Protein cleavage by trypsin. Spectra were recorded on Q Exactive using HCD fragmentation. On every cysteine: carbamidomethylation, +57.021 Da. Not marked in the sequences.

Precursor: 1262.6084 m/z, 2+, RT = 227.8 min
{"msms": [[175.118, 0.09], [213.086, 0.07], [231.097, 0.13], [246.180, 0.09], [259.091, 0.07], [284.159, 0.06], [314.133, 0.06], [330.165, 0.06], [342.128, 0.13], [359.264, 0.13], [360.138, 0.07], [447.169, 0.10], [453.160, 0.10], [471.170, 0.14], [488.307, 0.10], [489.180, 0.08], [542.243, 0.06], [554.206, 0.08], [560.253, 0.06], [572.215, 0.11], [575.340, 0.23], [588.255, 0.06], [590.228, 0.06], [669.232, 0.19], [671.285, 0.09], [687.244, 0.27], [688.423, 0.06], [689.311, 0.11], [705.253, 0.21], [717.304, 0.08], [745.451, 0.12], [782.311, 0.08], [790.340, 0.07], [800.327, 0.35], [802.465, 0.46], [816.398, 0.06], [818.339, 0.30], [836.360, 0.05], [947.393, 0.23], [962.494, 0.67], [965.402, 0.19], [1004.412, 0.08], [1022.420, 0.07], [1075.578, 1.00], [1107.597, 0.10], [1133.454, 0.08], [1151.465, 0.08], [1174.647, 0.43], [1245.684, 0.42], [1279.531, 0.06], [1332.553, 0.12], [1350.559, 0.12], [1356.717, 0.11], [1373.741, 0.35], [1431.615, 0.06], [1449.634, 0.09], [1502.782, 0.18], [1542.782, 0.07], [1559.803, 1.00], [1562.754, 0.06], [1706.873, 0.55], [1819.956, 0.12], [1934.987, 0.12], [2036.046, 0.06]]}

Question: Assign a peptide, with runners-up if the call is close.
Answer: EETETDLFGEQAVLCGGLSELVK
Certainty: secure, 99%

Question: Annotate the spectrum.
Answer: y2 (246.180) | y3 (359.264) | y4 (488.307) | y5 (575.340) | y6 (688.423) | y7 (745.451) | y8 (802.465) | y9 (962.494) | y10 (1075.578) | y11 (1174.647) | y12 (1245.684) | y13 (1373.741) | y14 (1502.782) | y15 (1559.803) | y16 (1706.873) | y17 (1819.956) | y18 (1934.987) | y19 (2036.046) | b2 (259.091) | b3 (360.138) | b4 (489.180) | b5 (590.228) | b6 (705.253) | b7 (818.339) | b8 (965.402) | b9 (1022.420) | b10 (1151.465) | b11 (1279.531) | b12 (1350.559) | b13 (1449.634) | y13-NH3 (1356.717) | y15-NH3 (1542.782) | b3-H2O (342.128) | b4-H2O (471.170) | b5-H2O (572.215) | b6-H2O (687.244) | b7-H2O (800.327) | b8-H2O (947.393) | b9-H2O (1004.412) | b10-H2O (1133.454) | b12-H2O (1332.553) | b13-H2O (1431.615) | a2 (231.097) | a7 (790.340) | int TDL (330.165) | int TETD (447.169)

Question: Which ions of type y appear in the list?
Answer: y2, y3, y4, y5, y6, y7, y8, y9, y10, y11, y12, y13, y14, y15, y16, y17, y18 and y19.

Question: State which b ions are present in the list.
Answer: b2, b3, b4, b5, b6, b7, b8, b9, b10, b11, b12 and b13.

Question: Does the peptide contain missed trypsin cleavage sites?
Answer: The peptide contains none.